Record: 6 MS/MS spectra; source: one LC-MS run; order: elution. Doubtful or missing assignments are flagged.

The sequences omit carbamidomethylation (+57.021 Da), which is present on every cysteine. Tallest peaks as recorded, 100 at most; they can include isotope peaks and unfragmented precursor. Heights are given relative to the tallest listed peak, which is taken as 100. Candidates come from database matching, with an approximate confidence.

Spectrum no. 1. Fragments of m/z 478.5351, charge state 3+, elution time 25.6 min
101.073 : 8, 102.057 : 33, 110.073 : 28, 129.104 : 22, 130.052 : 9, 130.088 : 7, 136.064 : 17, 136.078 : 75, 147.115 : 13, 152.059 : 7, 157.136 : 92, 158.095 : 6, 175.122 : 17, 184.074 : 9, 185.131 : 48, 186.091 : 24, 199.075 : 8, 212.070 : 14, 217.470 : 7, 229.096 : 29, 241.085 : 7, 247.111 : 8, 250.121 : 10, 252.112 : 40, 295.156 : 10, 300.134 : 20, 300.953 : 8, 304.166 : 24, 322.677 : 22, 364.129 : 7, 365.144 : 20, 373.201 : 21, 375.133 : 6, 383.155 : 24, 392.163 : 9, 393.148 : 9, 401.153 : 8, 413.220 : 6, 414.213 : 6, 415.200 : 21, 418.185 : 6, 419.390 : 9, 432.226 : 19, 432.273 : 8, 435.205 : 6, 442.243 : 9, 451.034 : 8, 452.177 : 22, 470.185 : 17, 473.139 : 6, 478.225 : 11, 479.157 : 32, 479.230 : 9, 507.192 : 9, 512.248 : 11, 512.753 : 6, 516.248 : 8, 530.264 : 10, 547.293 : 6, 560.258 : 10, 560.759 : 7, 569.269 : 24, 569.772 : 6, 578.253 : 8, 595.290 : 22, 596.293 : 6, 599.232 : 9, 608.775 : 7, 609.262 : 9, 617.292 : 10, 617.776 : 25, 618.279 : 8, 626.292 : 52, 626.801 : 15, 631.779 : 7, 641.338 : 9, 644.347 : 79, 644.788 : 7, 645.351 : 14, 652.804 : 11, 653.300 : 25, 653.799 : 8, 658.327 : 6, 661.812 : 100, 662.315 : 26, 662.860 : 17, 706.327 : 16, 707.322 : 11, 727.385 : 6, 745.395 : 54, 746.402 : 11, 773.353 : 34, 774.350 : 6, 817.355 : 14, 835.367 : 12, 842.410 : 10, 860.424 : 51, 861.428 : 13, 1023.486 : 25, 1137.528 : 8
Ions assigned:
y_1 175.122
y_2 304.166
y_3 432.226
y_4 595.290
y_5 706.327
y_6 835.367
y_6^2 418.185
b_2 252.112
b_3 383.155
b_4 470.185
b_5 599.232
y_1-NH3 158.095
y_3-H2O 414.213
y_3-NH3 415.200
y_6-H2O 817.355
b_3-H2O 365.144
b_4-H2O 452.177
immonium Q 101.073
immonium E 102.057
immonium H 110.073
immonium Y 136.078
y_4 isotope 596.293
Peptide: HNMSEEE(-h2o)YQER, 0.80; or HNMSEE(-h2o)EYQER, 0.05
Same sequence; the site is what is uncertain.
Protein match: tRNA uridine(34) hydroxylase (ybfQ, A0A1D2JTH6); Position in protein: 302-312; Organism: Brochothrix thermosphacta

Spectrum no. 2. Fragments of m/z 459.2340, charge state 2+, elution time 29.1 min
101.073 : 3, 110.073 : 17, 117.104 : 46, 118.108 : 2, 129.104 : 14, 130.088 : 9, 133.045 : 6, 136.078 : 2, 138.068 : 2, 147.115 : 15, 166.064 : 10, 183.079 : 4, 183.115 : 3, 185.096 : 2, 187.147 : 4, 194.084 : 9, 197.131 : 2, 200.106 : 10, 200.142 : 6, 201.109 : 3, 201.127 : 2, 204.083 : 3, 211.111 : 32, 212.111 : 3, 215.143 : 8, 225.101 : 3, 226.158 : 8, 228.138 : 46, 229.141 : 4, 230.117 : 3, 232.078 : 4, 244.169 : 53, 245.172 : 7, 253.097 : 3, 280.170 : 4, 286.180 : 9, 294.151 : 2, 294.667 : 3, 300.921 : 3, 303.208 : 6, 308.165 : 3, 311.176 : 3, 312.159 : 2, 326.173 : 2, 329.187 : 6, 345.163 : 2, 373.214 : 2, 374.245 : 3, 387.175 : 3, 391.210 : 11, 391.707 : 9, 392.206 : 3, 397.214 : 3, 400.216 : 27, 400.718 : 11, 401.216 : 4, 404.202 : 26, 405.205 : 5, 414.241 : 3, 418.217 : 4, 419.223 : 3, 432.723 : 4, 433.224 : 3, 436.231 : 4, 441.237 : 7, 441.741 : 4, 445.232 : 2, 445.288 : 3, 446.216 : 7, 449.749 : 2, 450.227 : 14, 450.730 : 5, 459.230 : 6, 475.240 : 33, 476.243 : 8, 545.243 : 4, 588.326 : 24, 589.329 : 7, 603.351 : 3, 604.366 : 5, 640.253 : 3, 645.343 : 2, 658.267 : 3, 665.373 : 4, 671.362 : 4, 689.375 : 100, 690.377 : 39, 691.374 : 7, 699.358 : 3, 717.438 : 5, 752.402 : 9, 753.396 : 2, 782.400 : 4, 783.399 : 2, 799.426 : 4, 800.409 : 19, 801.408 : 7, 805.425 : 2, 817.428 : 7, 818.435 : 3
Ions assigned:
y_1 147.115
y_4 374.245
y_7 665.373
y_8 752.402
b_1 166.064
b_2 253.097
b_7 658.267
y_1-H2O 129.104
y_1-NH3 130.088
b_7-H2O 640.253
a_1 138.068
a_2 225.101
prec-H2O^2 450.227
immonium H 110.073
immonium Y 136.078
prec-H2O^2 isotope 450.730
Peptide: (fo)-HSGYAGGLK, 0.40; or something else, 0.60

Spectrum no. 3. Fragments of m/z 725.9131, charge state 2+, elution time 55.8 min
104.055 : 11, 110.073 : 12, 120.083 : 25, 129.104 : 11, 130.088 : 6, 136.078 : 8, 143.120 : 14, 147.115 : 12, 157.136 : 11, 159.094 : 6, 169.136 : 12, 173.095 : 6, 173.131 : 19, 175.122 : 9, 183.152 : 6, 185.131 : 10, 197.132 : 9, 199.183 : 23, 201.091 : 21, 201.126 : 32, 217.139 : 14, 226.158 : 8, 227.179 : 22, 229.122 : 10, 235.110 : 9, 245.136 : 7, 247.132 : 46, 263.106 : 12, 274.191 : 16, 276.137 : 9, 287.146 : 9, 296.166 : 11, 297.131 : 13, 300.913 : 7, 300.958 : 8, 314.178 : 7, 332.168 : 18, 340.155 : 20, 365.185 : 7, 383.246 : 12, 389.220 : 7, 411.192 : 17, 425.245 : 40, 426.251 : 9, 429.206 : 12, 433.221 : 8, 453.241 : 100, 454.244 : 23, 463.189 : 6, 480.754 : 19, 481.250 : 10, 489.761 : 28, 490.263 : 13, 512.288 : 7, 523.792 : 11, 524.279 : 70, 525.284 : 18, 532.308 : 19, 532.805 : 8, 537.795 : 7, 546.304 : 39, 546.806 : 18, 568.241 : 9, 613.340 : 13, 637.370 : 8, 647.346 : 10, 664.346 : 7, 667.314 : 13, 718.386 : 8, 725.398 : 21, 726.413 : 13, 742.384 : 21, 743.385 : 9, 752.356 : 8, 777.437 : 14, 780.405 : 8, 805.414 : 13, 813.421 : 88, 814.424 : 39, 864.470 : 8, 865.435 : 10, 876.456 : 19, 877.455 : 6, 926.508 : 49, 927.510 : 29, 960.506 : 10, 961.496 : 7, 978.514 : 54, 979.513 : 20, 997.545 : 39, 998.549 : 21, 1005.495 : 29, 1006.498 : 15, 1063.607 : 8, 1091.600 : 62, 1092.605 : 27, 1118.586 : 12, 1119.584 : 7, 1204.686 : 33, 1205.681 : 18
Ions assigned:
y_2 247.132
b_2 227.179
b_6 664.346
b_7 777.437
b_7^2 389.220
b_8 864.470
b_9 978.514
b_9^2 489.761
b_10 1091.600
b_10^2 546.304
b_11 1204.686
y_2-H2O 229.122
b_9-H2O 960.506
b_9-NH3 961.496
b_9-H2O^2 480.754
b_10-NH3^2 537.795
a_2 199.183
a_10 1063.607
immonium H 110.073
b_9^2 isotope 490.263
b_10^2 isotope 546.806
b_9 isotope 979.513
b_10 isotope 1092.605
b_11 isotope 1205.681
Peptide: LIHQDGLSNLLID, 0.99
Modifications: none; Bond coverage: 7 of 12; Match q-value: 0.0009; Protein match: Class I SAM-dependent methyltransferase (BTBSAS_10280, A0A1D2LXR1); Position in protein: 175-187; Organism: Brochothrix thermosphacta; Specificity: one end was not made by the enzyme; Order taken from the database: H3-G6, I12-D13

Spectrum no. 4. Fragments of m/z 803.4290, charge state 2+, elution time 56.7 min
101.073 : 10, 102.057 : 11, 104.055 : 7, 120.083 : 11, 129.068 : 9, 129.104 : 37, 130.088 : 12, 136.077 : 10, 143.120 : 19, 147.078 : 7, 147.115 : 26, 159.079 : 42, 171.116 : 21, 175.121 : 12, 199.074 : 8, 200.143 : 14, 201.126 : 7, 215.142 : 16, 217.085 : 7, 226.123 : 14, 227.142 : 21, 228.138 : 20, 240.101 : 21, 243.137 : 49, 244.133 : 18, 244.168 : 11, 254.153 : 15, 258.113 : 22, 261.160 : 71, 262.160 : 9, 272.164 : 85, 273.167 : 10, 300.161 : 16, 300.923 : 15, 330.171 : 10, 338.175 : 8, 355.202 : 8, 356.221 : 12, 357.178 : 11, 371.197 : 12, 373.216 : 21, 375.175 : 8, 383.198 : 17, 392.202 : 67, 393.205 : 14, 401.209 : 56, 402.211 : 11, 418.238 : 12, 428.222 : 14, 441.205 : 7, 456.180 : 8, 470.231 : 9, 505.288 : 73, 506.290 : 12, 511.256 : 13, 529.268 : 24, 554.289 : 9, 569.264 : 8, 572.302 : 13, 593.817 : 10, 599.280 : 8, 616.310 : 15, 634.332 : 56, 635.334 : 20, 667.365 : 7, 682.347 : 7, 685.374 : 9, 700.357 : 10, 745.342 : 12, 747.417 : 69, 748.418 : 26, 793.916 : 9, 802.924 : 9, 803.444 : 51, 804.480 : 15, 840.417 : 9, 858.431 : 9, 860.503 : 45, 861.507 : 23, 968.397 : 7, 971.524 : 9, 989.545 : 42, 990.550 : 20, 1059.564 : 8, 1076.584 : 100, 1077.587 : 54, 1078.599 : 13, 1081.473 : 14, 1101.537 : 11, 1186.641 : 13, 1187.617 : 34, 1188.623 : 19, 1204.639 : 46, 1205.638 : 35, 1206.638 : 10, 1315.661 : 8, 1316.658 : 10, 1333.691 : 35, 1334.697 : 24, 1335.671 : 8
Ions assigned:
y_1 147.115
y_2 261.160
y_3 392.202
y_4 505.288
y_5 634.332
y_6 747.417
y_7 860.503
y_8 989.545
y_9 1076.584
y_10 1204.639
y_11 1333.691
b_2 159.079
b_3 272.164
b_4 401.209
b_5 529.268
b_6 616.310
b_7 745.342
b_8 858.431
b_9 971.524
y_1-H2O 129.104
y_1-NH3 130.088
y_2-NH3 244.133
y_3-NH3 375.175
y_9-NH3 1059.564
y_10-H2O 1186.641
y_10-NH3 1187.617
y_10-H2O^2 593.817
y_11-H2O 1315.661
y_11-NH3 1316.658
b_3-H2O 254.153
b_4-H2O 383.198
b_5-H2O 511.256
b_6-NH3 599.280
b_8-H2O 840.417
a_3 244.168
a_4 373.216
prec-H2O^2 793.916
prec^2 802.924
GL-CO internal 143.120
GL internal 171.116
SE-H2O internal 199.074
LE-CO internal 215.142
SE internal 217.085
EQ-H2O internal 240.101
LE internal 243.137
EQ internal 258.113
GLE internal 300.161
SEI internal 330.171
EIL internal 356.221
LEQ internal 371.197
GLEQ internal 428.222
immonium Q 101.073
immonium E 102.057
immonium M 104.055
y_2 isotope 262.160
b_3 isotope 273.167
y_3 isotope 393.205
b_4 isotope 402.211
y_4 isotope 506.290
y_5 isotope 635.334
y_6 isotope 748.418
y_7 isotope 861.507
y_8 isotope 990.550
y_9 isotope 1077.587
y_9 2nd isotope 1078.599
y_10-NH3 isotope 1188.623
y_10 isotope 1205.638
y_10 2nd isotope 1206.638
y_11 isotope 1334.697
Peptide: TGLEQSEILELMNK as its M+1 isotope, 0.99
Modifications: none; Bond coverage: 12 of 13; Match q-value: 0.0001; Protein match: ATP-dependent Clp protease proteolytic subunit (CNY62_02470, A0A1D2L6Y7); Position in protein: 138-151; Organism: Brochothrix thermosphacta; Order taken from the database: T1-G2

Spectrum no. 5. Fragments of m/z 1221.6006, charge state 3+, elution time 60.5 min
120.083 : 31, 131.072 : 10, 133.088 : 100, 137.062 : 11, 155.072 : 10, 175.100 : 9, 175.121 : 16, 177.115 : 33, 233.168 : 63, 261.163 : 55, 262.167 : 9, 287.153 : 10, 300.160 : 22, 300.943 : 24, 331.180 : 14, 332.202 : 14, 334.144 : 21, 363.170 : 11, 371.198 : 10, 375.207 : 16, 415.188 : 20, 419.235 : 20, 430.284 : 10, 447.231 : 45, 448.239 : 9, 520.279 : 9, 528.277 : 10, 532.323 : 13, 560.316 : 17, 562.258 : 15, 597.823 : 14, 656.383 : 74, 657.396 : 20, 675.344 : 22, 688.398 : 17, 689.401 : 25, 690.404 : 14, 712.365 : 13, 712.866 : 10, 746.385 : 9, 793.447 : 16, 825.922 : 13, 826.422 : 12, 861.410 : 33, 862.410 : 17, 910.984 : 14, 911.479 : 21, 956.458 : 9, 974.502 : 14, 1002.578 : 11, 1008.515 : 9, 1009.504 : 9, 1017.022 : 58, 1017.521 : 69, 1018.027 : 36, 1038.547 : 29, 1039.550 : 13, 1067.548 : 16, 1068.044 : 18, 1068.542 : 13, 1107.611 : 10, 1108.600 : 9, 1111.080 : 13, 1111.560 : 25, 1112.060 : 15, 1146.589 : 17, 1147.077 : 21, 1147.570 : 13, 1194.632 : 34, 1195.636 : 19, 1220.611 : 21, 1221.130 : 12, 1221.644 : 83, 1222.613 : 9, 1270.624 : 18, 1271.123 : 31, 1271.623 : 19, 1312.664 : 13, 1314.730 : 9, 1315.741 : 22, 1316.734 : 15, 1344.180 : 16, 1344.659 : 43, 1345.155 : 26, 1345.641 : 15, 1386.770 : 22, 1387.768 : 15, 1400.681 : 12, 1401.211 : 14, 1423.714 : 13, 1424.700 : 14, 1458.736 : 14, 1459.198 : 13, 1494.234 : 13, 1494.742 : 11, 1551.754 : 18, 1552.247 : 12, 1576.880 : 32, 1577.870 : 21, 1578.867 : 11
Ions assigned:
y_1 175.121
y_4 430.284
y_6 656.383
y_7 793.447
y_10 1038.547
y_12 1194.632
y_12^2 597.823
y_14 1423.714
y_14^2 712.365
y_16^2 825.922
y_18^2 910.984
y_20^2 1017.022
y_21^2 1067.548
y_23^2 1146.589
y_25^2 1270.624
b_2 261.163
b_3 332.202
b_4 447.231
b_5 560.316
b_6 675.344
b_7 746.385
b_8 861.410
b_9 974.502
b_30^2 1551.754
y_20-NH3^2 1008.515
a_2 233.168
a_4 419.235
a_5 532.323
ADL internal 300.160
FAD internal 334.144
ADLD internal 415.188
immonium F 120.083
b_2 isotope 262.167
b_4 isotope 448.239
y_14^2 isotope 712.866
y_16^2 isotope 826.422
b_8 isotope 862.410
y_18^2 isotope 911.479
y_20^2 isotope 1017.521
y_20^2 2nd isotope 1018.027
y_10 isotope 1039.550
y_21^2 isotope 1068.044
y_21^2 2nd isotope 1068.542
y_12 isotope 1195.636
y_25^2 isotope 1271.123
y_25^2 2nd isotope 1271.623
b_30^2 isotope 1552.247
Peptide: LFADLDADIFTM(ox)ASTPDGLNINDGVGSTHPEALAR as its M+2 isotope, 0.99
Modifications: oxidation on M12; Bond coverage: 22 of 34; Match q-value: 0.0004; Protein match: Phosphoglucosamine mutase (glmM, A0A1D2JTH2); Position in protein: 194-228; Organism: Brochothrix thermosphacta; Order taken from the database: L1-F2, T11-M12, A13-S14, P16-D17, G18-L19, N20-I21, N22-D23, G24-V25, G26-T28, A32-A34

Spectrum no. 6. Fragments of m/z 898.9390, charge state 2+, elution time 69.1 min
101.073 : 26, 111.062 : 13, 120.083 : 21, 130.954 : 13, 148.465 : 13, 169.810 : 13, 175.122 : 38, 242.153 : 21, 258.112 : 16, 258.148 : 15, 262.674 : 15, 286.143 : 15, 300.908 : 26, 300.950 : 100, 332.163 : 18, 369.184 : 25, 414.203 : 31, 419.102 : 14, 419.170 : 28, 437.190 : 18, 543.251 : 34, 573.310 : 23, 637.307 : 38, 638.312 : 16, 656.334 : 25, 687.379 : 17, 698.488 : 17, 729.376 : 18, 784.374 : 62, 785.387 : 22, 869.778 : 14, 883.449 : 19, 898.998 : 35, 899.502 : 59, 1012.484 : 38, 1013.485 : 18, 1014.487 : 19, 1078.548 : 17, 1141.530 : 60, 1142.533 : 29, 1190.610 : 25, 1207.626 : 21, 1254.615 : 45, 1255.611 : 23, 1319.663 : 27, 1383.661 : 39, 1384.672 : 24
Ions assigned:
y_1 175.122
y_3 437.190
y_5 637.307
y_6 784.374
y_7 883.449
y_8 1012.484
y_9 1141.530
y_10 1254.615
y_11 1383.661
b_3 286.143
b_4 414.203
b_5 543.251
b_6 656.334
y_3-H2O 419.170
y_11-CH4SO 1319.663
a_3 258.148
LQ internal 242.153
QE internal 258.112
immonium Q 101.073
immonium F 120.083
y_5 isotope 638.312
y_8 isotope 1013.485
y_8 2nd isotope 1014.487
y_9 isotope 1142.533
y_10 isotope 1255.611
y_11 isotope 1384.672
Peptide: N(deam)GLQELEEVFSLM(ox)DR, 0.98
Modifications: deamidation on N1 and oxidation on M13; Bond coverage: 10 of 14; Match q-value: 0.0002; Order taken from the database: N1-L3, S11-L12, M13-D14

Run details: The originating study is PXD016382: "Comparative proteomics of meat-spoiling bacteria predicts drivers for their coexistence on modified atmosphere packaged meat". Recorded for this sample: material: bacterial cells; medium: meat simulation medium; time: exponential growth phase. The digest was prepared with trypsin. Tandem mass spectra were obtained on Q Exactive HF-X by means of HCD fragmentation.